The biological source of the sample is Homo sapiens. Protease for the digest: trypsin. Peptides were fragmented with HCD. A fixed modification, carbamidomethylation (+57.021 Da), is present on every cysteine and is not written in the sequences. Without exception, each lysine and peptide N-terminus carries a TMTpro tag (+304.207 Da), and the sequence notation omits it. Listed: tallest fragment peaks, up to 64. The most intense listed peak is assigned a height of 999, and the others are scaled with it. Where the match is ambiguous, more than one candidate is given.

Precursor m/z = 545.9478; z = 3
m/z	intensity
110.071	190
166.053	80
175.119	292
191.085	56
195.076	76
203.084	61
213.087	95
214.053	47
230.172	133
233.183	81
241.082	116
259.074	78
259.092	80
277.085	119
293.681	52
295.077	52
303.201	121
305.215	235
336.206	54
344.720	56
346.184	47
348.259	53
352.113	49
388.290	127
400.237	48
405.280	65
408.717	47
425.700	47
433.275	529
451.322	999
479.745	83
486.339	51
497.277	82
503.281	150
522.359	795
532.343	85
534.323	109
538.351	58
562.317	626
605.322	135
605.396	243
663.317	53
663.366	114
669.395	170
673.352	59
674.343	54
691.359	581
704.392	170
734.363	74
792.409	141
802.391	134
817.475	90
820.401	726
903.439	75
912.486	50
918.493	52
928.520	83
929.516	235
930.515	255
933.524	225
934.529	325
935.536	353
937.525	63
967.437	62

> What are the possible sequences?
QEEEM[+15.9949]M[+15.9949]AK, confident

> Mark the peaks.
241.082 -> internal EE-18, 259.074 -> internal EM[+15.9949]-18, 259.092 -> internal EE, 277.085 -> internal EM[+15.9949], 295.077 -> internal M[+15.9949]M[+15.9949], 305.215 -> whole tag, 405.280 -> a1, 408.717 -> y4^2+, 433.275 -> b1, 451.322 -> y1, 522.359 -> y2, 534.323 -> a2, 562.317 -> b2, 605.396 -> y3-64, 663.366 -> a3, 669.395 -> y3, 673.352 -> b3-18, 691.359 -> b3, 792.409 -> a4, 802.391 -> b4-18, 820.401 -> b4, 903.439 -> b5-64, 967.437 -> b5

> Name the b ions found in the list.
b1, b2, b3, b4 and b5.

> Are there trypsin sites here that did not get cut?
No, none.

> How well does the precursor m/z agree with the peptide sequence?
Calculation gives m/z 545.9453, hence an error of +4.6 ppm.